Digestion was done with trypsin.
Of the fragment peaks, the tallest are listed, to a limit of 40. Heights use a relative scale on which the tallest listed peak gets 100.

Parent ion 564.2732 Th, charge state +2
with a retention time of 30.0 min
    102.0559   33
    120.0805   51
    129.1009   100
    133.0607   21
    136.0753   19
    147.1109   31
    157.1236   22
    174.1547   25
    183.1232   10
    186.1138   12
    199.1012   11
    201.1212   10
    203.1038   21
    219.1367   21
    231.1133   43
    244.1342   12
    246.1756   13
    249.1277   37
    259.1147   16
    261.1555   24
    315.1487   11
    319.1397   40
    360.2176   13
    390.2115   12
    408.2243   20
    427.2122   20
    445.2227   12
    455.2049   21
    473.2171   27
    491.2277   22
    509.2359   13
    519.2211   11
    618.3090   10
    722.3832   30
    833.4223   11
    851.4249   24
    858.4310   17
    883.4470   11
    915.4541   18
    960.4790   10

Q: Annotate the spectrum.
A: 102.0559 [a1] | 120.0805 [imm. F] | 129.1009 [y1-18] | 147.1109 [y1] | 261.1555 [y2] | 390.2115 [y3-18] | 408.2243 [y3] | 722.3832 [y6] | 833.4223 [y7-18] | 851.4249 [y7]

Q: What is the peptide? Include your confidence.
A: EFESNLFNK
Estimated probability: 0.99
Other contenders: none in contention

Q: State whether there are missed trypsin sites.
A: None were missed.

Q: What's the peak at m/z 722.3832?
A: You are looking at y6 at m/z 722.3832, which corresponds to the last 6 residues (SNLFNK), charge 1+.

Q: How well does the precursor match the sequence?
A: The computed m/z is 564.2720; the error is therefore +2.1 ppm.

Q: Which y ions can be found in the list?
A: y1, y2, y3, y6 and y7.